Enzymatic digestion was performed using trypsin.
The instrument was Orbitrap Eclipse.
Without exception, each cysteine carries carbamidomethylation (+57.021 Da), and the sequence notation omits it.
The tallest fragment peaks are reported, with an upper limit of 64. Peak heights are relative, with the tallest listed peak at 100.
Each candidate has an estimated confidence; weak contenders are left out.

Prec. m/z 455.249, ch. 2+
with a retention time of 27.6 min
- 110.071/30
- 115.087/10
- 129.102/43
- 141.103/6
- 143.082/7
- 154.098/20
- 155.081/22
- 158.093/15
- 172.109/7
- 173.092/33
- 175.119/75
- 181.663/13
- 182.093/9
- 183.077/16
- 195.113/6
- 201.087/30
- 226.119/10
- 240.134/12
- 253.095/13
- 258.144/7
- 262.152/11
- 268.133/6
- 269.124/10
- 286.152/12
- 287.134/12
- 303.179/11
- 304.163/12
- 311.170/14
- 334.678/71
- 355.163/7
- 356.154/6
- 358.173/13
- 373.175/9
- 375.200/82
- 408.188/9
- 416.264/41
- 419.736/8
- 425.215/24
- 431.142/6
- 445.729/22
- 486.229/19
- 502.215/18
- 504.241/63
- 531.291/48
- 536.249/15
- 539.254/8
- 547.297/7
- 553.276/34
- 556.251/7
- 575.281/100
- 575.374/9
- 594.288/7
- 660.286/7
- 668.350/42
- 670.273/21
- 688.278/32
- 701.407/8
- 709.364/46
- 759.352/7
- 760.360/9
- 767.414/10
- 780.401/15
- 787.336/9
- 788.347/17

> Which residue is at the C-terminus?
Arginine (R).

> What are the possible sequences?
1. AAVHDLAGR (0.99)

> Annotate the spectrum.
imm H 110.071, a2 115.087, b2 143.082, y1-NH3 158.093, y1 175.119, y3-NH3 286.152, y3 303.179, b6²⁺ 304.163, y6²⁺ 334.678, y4 416.264, y8²⁺ 419.736, y5 531.291, y6 668.350, y7 767.414
Apparently also in the isolation window: KEDEEGVAEAER, 3+, precursor 454.55. Ions: b2 258.144, b3 373.175, y3 375.200, b4 502.215, y4 504.241, y5 575.281, b6 688.278